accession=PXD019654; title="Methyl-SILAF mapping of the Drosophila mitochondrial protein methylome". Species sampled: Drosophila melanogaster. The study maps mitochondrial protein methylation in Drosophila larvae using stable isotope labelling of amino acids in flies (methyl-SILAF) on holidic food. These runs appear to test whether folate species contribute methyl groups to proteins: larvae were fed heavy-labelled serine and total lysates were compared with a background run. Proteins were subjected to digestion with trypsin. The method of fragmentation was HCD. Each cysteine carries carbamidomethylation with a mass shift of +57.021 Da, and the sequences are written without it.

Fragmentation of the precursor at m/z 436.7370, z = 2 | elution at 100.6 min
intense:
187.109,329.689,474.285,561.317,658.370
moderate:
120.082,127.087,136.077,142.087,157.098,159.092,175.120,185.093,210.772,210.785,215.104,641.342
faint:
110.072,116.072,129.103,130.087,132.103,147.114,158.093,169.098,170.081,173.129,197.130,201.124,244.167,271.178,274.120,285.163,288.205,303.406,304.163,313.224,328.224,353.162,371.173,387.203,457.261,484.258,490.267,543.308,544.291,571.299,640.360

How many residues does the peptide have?
Residue count: 7.

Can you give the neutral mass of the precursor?
Subtract 1.00728 from the m/z and multiply the result by 2: 871.459 Da.

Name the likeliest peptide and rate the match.
DVPSWLR
Posterior probability: 0.99

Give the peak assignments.
int PS-CO	157.098
y1-NH3	158.093
imm. W	159.092
y1	175.120
int PS	185.093
a2	187.109
int VP	197.130
b2	215.104
y2-NH3	271.178
int SW	274.120
y2	288.205
y5++	329.689
int PSW-H2O	353.162
int PSW	371.173
int SWL	387.203
y3-NH3	457.261
y3	474.285
int PSWL	484.258
y4-H2O	543.308
y4-NH3	544.291
y4	561.317
y5-H2O	640.360
y5-NH3	641.342
y5	658.370

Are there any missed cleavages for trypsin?
No site was missed.

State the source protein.
Large ribosomal subunit protein mL38 (mRpL38, Q9VY48), residues 394 to 400.